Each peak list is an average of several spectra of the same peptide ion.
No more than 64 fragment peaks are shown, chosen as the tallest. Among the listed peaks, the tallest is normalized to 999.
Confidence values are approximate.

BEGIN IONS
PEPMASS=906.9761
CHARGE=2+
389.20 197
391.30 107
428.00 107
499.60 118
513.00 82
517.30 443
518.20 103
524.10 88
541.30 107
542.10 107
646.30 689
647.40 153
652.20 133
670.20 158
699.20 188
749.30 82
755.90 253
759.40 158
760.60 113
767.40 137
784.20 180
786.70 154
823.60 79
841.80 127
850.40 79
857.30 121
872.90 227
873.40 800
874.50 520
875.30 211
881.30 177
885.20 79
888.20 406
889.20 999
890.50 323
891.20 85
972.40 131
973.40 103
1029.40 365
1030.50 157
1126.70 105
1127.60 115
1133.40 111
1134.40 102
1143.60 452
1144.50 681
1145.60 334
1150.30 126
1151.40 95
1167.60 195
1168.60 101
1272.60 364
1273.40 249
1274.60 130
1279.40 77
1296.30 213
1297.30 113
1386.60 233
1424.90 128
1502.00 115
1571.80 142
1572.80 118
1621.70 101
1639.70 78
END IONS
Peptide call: LQADLENGVNLEQTIR
Certainty: confident, 99%
Not ruled out: -
Modified residues: none
Molecular formula: C76H129N23O28
Explained intensity: 48%
Taxon: Escherichia coli
Annotated peaks: y3 389.20, y4 517.30, y5 646.30, y6 759.40, y7 873.40, y8 972.40, y9 1029.40, y10 1143.60, y11 1272.60, y14 1571.80, y15^2 850.40, b5 541.30, b6 670.20, b7 784.20, b11 1167.60, b6-H2O 652.20, b7-NH3 767.40, b12-NH3 1279.40, b15-NH3 1621.70, y4 M+1 518.20, y5 M+1 647.40, y7 M+1 874.50, y8 M+1 973.40, y9 M+1 1030.50, b11 M+1 1168.60, y11 M+1 1273.40, y14 M+1 1572.80

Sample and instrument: Origin (species): Escherichia coli. The peptide ions were fragmented by CID. Fragment tolerance: 0.5 m/z.